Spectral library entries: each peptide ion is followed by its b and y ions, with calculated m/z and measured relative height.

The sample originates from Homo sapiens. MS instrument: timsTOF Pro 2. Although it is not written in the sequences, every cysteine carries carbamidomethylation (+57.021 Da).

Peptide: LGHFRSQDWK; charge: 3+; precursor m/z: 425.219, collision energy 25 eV
308.172, 849 b3
333.192, 416 y2
413.720, 733 b7++
455.240, 941 b4
471.233, 549 b8++
552.273, 624 y8++
580.783, 999 y9++
611.341, 872 b5
663.310, 600 y5
819.411, 497 y6
826.432, 439 b7
966.479, 566 y7

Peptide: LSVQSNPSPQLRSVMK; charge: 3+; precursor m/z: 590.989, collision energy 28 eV
201.123, 764 b2
300.192, 698 b3
428.250, 631 b4
479.779, 603 y8++
515.282, 491 b5
523.295, 524 y9++
571.821, 999 y10++
628.843, 502 y11++
629.325, 312 b6
672.359, 915 y12++
733.439, 201 y6
736.388, 474 y13++
785.922, 586 y14++
813.410, 368 b8
829.438, 960 y15++
958.550, 424 y8
1142.635, 262 y10

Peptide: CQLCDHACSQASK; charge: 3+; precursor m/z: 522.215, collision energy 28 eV
289.096, 349 b2
305.182, 493 y3
402.181, 381 b3
407.652, 510 b6++
433.241, 365 y4
444.703, 815 y8++
502.217, 373 y9++
523.186, 369 b8++
582.232, 674 y10++
638.774, 999 y11++
677.238, 273 b5
680.303, 433 y6
702.803, 373 y12++
751.340, 381 y7
888.399, 177 y8
1003.426, 325 y9
1132.397, 152 b9